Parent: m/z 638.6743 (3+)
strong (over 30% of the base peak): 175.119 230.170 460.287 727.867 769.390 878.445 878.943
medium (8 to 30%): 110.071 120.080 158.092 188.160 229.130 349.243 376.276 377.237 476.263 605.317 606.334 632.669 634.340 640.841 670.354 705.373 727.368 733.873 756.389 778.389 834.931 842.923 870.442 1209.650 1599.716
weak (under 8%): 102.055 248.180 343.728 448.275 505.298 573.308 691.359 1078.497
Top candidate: (+229.16)-VEDSFEYEK(+229.16)PGR
ID confidence: tentative, 55%
Not ruled out: none of these [tentative, 45%]
Peak labels: 102.06 imm. E, 120.08 imm. F, 158.09 y(1)-NH3, 175.12 y(1), 230.17 whole tag, 343.73 y(4)^2, 573.31 b(3), 632.67 parent-H2O^3, 870.44 b(11)^2

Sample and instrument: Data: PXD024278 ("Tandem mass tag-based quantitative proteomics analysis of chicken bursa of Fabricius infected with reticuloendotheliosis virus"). Source organism: Gallus gallus. Recorded for this sample: strain: specific-pathogen-free chicken; material: bursa of Fabricius; fraction: 5. Proteolytic enzyme: trypsin. The instrument in this experiment was Q Exactive Plus; ions were fragmented by HCD.